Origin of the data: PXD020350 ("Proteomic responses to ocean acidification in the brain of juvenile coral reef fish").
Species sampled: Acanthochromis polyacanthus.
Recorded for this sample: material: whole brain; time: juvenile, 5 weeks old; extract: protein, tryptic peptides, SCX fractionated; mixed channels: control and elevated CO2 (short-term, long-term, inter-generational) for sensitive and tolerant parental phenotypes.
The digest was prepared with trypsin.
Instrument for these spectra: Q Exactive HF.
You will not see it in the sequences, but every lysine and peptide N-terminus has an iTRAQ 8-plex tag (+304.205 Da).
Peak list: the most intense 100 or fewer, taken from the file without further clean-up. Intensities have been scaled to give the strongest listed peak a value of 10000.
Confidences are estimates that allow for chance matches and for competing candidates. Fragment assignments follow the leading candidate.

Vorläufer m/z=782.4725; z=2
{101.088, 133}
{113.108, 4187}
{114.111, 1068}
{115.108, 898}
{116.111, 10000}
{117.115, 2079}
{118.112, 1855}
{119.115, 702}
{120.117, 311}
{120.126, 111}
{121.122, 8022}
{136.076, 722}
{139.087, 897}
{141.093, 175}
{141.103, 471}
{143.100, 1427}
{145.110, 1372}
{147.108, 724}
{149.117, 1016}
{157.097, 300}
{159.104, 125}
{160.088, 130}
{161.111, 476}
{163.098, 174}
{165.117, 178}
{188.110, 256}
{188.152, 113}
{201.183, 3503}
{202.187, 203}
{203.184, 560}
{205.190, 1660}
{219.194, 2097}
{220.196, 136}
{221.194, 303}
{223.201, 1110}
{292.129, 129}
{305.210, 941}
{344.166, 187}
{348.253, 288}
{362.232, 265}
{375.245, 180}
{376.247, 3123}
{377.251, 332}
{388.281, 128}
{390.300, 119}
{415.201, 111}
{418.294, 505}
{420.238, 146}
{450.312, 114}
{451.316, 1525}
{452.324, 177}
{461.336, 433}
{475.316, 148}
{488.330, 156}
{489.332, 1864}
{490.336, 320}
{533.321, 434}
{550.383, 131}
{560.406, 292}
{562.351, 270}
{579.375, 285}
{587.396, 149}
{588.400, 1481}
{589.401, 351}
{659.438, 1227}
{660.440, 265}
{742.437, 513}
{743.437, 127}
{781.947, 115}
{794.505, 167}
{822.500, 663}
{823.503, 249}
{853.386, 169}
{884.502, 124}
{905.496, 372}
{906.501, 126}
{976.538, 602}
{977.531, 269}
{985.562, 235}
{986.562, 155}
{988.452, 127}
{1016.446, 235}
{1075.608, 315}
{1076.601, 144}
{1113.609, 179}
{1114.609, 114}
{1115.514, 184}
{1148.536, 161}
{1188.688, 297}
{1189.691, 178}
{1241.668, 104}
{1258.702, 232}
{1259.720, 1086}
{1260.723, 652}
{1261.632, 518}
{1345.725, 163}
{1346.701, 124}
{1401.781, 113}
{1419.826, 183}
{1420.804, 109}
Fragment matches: y1 +K at 451.316, y2 +Q at 579.375, y3 +Y at 742.437, y4 +Y at 905.496, y5 +A at 976.538, y6 +V at 1075.608, y7 +L at 1188.688, b1 +A at 376.247, b2 +L at 489.332, b3 +V at 588.400, b4 +A at 659.438, b5 +Y at 822.500, b6 +Y at 985.562, y2-NH3 at 562.351, a1 at 348.253, a2 at 461.336, a3 at 560.406, a5 at 794.505, imm(Y) at 136.076, tag ion at 305.210, tag reporter at 113.108, tag reporter at 114.111, tag reporter at 115.108, tag reporter at 116.111, tag reporter at 117.115, tag reporter at 118.112, tag reporter at 119.115, tag reporter at 120.117, tag reporter at 121.122, b1 M+1 at 377.251, b2 M+1 at 490.336, b3 M+1 at 589.401, b4 M+1 at 660.440, y3 M+1 at 743.437, b5 M+1 at 823.503, y4 M+1 at 906.501, b6 M+1 at 986.562, y7 M+1 at 1189.691
Possible peptides:
#1 ALVAYYQK [99%]
Modified residues: only the fixed ones | Calculated monoisotopic mass: 1562.9282 Da | Precursor error: +1.4 ppm | Share of listed intensity explained: 64% | Bonds covered: 7 of 7 | Organism: Acanthochromis polyacanthus | Measured neutral mass: 1562.930 Da | Order taken from the database: none